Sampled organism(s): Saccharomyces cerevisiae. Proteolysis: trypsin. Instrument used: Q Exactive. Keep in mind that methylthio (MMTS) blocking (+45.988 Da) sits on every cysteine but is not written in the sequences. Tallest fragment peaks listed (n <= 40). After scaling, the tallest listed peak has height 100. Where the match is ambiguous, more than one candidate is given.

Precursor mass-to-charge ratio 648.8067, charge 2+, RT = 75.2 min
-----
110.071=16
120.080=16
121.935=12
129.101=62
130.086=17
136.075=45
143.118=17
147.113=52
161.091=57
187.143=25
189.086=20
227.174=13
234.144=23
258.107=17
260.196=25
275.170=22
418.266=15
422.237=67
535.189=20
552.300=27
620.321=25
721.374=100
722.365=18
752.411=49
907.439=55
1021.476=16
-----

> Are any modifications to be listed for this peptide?
No, there is none to report.

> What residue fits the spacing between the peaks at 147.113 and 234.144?
The gap is 87.031, which matches serine (S), residue mass 87.032.

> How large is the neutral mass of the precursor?
Multiplying (m/z − 1.00728) by 2 gives a neutral mass of 1295.599 Da.

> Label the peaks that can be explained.
147.113 [y1 +K] | 234.144 [y2 +S] | 418.266 [y4 +LA] | 620.321 [y6 +SD] | 721.374 [y7 +T] | 907.439 [y8 +W] | 1021.476 [y9 +N] | 189.086 [b2 +TS] | 129.101 [y1-H2O] | 130.086 [y1-NH3] | 258.107 [b3-H2O] | 161.091 [a2]

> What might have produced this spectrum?
TSSNWTSDLASK 99%

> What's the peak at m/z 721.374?
The ion y7 accounts for m/z 721.374: the last 7 residues (TSDLASK), charge 1+.

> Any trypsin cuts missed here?
The peptide contains none.

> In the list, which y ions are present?
y1, y2, y4, y6, y7, y8 and y9.